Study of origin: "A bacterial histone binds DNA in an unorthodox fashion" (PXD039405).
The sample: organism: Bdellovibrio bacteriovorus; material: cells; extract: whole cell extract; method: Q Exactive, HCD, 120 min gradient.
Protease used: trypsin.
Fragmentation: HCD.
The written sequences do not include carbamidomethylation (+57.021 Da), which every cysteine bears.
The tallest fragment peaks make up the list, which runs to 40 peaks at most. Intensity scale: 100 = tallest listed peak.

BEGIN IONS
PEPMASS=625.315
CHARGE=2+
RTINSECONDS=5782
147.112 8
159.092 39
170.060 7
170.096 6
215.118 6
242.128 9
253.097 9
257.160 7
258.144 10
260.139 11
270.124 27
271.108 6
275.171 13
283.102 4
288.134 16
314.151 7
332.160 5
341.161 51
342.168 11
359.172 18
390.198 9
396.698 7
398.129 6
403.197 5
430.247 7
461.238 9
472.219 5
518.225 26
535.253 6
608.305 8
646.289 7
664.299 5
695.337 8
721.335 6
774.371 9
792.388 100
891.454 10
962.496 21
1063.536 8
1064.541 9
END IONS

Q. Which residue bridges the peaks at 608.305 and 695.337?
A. Subtraction gives 87.032, which matches the residue mass of serine (S) (87.032).

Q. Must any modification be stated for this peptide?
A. No modifications to list.

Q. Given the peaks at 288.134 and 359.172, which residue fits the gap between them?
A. Delta = 71.038; match: alanine (A) (residue mass 71.037).

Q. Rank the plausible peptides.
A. WTAVPSFADQK 0.99

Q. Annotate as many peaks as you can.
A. 147.112 [y1], 159.092 [W immonium], 257.160 [y2-H2O], 258.144 [y2-NH3], 260.139 [a2], 270.124 [b2-H2O], 275.171 [y2], 288.134 [b2], 314.151 [PSF-H2O internal], 332.160 [PSF internal], 341.161 [b3-H2O], 359.172 [b3], 390.198 [y3], 396.698 [y7(2+)], 403.197 [PSFA internal], 461.238 [y4], 518.225 [PSFAD internal], 608.305 [y5], 695.337 [y6], 774.371 [y7-H2O], 792.388 [y7], 891.454 [y8], 962.496 [y9], 1063.536 [y10], 1064.541 [y10+i]

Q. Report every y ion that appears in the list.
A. y1, y2, y3, y4, y5, y6, y7, y8, y9 and y10.

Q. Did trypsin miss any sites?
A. Zero missed sites.

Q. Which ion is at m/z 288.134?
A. What appears at m/z 288.134 is b2, namely the first 2 residues (WT), charge 1+.